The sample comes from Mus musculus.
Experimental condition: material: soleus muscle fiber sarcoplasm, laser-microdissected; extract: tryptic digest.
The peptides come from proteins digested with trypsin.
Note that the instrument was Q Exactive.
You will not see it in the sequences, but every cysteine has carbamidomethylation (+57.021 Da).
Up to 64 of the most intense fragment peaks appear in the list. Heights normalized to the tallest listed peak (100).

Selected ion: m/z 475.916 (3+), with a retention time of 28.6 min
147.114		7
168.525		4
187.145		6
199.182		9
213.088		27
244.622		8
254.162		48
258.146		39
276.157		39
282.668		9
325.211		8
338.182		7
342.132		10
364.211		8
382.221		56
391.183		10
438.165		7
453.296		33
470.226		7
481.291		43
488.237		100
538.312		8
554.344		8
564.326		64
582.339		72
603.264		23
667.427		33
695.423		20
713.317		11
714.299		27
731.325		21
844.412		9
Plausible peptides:
- RPQVTLQDPDEK | 0.99
Modified residues: none
Chemical formula: C60H100N18O22
Share of listed intensity explained: 94%
Bond coverage: 10 of 11
From protein: NADH-cytochrome b5 reductase 1 (Cyb5r1, Q9DB73)
Protein positions: 35-46
Residues the ladder does not order: R1-P2
Identified fragments: [(147.11, "y1"), (213.09, "int. DP"), (244.62, "y4^2"), (254.16, "b2"), (258.15, "y2-18"), (276.16, "y2"), (282.67, "b5-18^2"), (342.13, "int. PDE"), (364.21, "b3-18"), (382.22, "b3"), (391.18, "y3"), (453.30, "a4"), (470.23, "y4-18"), (481.29, "b4"), (488.24, "y4"), (554.34, "a5"), (564.33, "b5-18"), (582.34, "b5"), (603.26, "y5"), (667.43, "a6"), (695.42, "b6"), (713.32, "y6-18"), (714.30, "y6-17"), (731.33, "y6"), (844.41, "y7")]